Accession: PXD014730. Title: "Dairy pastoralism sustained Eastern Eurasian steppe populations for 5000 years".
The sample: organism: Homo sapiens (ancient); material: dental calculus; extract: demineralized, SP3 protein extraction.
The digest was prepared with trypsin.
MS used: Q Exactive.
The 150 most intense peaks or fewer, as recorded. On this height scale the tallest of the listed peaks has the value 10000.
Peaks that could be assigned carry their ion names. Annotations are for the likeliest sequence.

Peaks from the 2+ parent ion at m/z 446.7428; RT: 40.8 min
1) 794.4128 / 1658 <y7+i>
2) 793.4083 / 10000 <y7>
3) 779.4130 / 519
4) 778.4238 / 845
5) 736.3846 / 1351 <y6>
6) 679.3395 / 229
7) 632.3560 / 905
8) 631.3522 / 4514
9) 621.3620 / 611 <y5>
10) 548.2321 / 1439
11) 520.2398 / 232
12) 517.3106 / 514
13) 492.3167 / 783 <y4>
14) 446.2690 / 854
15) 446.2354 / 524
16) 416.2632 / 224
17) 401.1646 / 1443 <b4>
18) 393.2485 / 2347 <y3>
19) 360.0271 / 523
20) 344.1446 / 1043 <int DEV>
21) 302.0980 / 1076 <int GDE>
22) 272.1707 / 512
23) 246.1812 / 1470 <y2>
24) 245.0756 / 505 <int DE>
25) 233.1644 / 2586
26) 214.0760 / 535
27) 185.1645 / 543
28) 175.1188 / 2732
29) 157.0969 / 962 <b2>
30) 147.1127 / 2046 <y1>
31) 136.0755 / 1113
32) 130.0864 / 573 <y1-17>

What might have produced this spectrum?
1. VGDEVFVK, probability 99%

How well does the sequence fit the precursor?
The calculated m/z is 446.7424, so the error is +1.0 ppm.